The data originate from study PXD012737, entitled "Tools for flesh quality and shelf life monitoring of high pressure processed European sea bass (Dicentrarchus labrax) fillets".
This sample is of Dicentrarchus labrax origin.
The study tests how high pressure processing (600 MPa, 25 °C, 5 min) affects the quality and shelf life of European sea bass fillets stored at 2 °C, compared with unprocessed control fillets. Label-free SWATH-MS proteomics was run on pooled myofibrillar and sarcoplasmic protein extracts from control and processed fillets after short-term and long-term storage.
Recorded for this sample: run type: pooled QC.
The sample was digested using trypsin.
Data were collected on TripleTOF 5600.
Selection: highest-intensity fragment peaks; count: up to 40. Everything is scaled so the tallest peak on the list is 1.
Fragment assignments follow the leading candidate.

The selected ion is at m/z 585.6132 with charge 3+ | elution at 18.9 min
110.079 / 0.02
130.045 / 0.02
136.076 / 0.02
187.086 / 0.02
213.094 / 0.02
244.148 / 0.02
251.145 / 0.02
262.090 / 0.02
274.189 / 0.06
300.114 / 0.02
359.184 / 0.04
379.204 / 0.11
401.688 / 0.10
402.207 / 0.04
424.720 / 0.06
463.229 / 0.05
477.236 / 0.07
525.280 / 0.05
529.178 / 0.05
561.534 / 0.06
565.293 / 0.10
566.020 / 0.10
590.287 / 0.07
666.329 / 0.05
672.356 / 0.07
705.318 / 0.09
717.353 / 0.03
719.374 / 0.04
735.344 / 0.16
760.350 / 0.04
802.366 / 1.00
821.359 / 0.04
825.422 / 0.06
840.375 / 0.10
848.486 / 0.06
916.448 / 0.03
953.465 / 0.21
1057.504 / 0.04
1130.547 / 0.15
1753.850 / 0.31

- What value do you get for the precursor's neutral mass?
  In daltons, 1753.818, from (m/z − 1.00728) × 3.

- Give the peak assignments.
  274.19 -> y2; 590.29 -> y5; 705.32 -> y6; 802.37 -> y7; 401.69 -> y7++; 251.15 -> b2; 379.20 -> b3; 565.29 -> b4; 666.33 -> b5; 840.38 -> b6; 953.47 -> b7; 477.24 -> b7++

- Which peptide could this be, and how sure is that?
  LHQWTC[Propionamide]LPDSNDVR (secure)

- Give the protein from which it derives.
  Nebulin (NEB, A0A8C4F3W3), residues 3032 to 3045.

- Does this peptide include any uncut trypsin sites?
  It has none.

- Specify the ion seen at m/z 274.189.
  m/z 274.189 is labelled y2, which refers to the last 2 residues (VR), charge 1+.